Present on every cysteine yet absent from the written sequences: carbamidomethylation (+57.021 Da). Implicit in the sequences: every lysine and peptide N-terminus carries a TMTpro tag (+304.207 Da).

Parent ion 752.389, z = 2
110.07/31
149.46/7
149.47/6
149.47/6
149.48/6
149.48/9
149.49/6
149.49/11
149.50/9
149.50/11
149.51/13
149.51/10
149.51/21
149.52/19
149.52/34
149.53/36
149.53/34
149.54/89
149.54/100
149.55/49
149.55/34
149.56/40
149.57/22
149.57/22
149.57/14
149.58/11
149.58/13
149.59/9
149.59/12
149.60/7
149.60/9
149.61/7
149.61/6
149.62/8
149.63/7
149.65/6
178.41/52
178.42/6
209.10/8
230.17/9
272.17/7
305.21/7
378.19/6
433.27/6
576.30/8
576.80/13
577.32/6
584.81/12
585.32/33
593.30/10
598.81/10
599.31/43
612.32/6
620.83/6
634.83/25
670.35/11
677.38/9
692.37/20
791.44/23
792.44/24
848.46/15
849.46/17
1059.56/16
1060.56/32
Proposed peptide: QCVVGPNHAAF
Confidence in the match: more likely than not, 70%
Fragment matches:
- imm(H), 110.07
- b4, 791.44
- b3, 692.37
- b7, 1059.56
- b5, 848.46
- b2, 593.30
- b8++, 598.81
- tag ion, 305.21
- b1, 433.27

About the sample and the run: organism=Homo sapiens. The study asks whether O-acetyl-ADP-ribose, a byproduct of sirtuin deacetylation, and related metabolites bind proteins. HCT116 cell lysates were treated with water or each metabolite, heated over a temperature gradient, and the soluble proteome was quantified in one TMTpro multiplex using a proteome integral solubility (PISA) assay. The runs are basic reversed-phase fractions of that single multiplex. Experimental condition: strain: HCT116; material: cell lysate; extract: soluble fraction after 48-58 °C heat gradient; multiplexed treatments: water control, O-acetyl-ADP-ribose, ADP-ribose, nicotinamide, NAD, AMP (1 mM each). The proteins had been digested by trypsin. Mass spectrometer: Orbitrap Fusion Lumos. Fragmentation method: HCD.